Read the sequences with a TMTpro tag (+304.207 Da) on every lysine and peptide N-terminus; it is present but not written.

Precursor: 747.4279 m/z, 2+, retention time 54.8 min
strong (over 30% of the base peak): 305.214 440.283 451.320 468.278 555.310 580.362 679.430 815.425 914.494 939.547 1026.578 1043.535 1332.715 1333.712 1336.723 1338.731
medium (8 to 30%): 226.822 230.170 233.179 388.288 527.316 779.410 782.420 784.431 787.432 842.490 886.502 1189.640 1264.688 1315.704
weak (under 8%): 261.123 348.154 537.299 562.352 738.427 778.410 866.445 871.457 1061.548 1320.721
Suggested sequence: YSPYVEK 0.99
PTMs: only the fixed ones
Error: -0.7 ppm
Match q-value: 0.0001
Species: Bdellovibrio bacteriovorus
Measured neutral mass: 1492.841 Da
Stretches of unproven order: none
Peak labels: y1 (451.320) | y2 (580.362) | y3 (679.430) | y4 (842.490) | y5 (939.547) | y6 (1026.578) | b1 (468.278) | b2 (555.310) | b4 (815.425) | b5 (914.494) | b6 (1043.535) | y2-H2O (562.352) | b2-H2O (537.299) | a1 (440.283) | a2 (527.316) | a4 (787.432) | a5 (886.502) | prec-H2O++ (738.427) | internal PY (261.123) | internal SPY (348.154) | whole tag (305.214)

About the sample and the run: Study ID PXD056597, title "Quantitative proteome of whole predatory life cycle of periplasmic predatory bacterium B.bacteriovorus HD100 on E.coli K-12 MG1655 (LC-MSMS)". Biological source: Bdellovibrio bacteriovorus HD100. The digesting enzyme was trypsin. Measured on Orbitrap Fusion Lumos.